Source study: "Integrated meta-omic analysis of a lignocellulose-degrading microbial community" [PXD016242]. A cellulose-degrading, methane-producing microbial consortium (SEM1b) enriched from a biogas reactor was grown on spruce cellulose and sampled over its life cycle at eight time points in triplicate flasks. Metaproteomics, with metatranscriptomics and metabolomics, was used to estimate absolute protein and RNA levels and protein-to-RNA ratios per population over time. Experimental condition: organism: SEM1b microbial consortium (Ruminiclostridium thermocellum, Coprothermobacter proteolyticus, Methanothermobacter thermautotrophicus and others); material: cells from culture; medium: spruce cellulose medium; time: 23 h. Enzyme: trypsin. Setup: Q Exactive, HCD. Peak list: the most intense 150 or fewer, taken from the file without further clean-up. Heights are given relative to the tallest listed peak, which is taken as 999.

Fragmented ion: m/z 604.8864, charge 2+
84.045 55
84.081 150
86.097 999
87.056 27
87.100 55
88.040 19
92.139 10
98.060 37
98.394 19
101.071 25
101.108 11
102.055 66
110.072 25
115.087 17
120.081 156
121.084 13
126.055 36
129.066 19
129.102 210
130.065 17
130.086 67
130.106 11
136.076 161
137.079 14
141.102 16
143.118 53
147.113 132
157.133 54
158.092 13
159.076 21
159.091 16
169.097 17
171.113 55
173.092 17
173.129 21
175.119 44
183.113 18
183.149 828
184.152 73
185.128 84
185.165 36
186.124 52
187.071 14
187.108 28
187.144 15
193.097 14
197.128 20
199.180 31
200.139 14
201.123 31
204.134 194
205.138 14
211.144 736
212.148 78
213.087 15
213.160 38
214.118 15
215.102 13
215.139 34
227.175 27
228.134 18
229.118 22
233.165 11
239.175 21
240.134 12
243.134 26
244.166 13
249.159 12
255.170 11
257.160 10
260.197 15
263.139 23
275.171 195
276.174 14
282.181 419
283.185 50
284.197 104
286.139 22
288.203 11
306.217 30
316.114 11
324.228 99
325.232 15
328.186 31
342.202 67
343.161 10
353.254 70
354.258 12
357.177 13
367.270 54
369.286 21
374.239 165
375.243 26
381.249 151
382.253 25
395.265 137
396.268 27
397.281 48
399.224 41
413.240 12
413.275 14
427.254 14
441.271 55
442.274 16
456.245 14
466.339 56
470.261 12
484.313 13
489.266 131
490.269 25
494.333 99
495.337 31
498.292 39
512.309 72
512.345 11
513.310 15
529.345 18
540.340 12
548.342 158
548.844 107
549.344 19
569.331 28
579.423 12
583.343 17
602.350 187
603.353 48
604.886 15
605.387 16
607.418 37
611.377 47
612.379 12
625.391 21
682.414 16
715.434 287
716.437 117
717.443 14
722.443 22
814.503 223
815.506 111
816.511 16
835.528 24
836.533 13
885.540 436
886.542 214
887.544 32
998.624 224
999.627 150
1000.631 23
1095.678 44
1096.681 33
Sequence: LPLAIIVDVAGK [moderate]; or LPLAIVIDVAGK [very low]
Fragment matches, assuming the first:
  84.081 immonium K-NH3
  86.097 immonium L/I
  87.100 immonium L/I iso1
  88.040 immonium D
  101.071 internal-AG-CO
  101.108 immonium K
  129.066 internal-AG
  129.102 y1-H2O
  130.086 y1-NH3
  130.106 y1-H2O iso1
  143.118 internal-VA-CO
  147.113 y1
  157.133 internal-LA-CO
  171.113 internal-VA
  183.149 a2
  184.152 a2 iso1
  185.128 internal-LA
  185.165 internal-IV-CO
  186.124 y2-H2O
  187.108 y2-NH3
  199.180 internal-II-CO
  204.134 y2
  205.138 y2 iso1
  211.144 b2
  212.148 b2 iso1
  213.160 internal-IV
  215.102 internal-VD
  227.175 internal-II
  228.134 internal-VAG
  257.160 y3-H2O
  275.171 y3
  276.174 y3 iso1
  282.181 internal-PLA
  283.185 internal-PLA iso1
  286.139 internal-DVA
  306.217 b3-H2O
  324.228 b3
  325.232 b3 iso1
  328.186 internal-IVD
  343.161 internal-DVAG
  367.270 a4
  374.239 y4
  375.243 y4 iso1
  395.265 b4
  396.268 b4 iso1
  397.281 internal-AIIV
  427.254 internal-IVDV
  441.271 internal-IIVD
  442.274 internal-IIVD iso1
  489.266 y5
  490.269 y5 iso1
  548.342 y11^2
  548.844 y11^2 iso1
  549.344 y11^2 iso2
  604.886 parent^2
  605.387 parent^2 iso1
  607.418 internal-PLAIIV
  814.503 y8
  815.506 y8 iso1
  816.511 y8 iso2
  835.528 b8
  836.533 b8 iso1
  885.540 y9
  886.542 y9 iso1
  887.544 y9 iso2
  998.624 y10
  999.627 y10 iso1
  1000.631 y10 iso2
  1095.678 y11
  1096.681 y11 iso1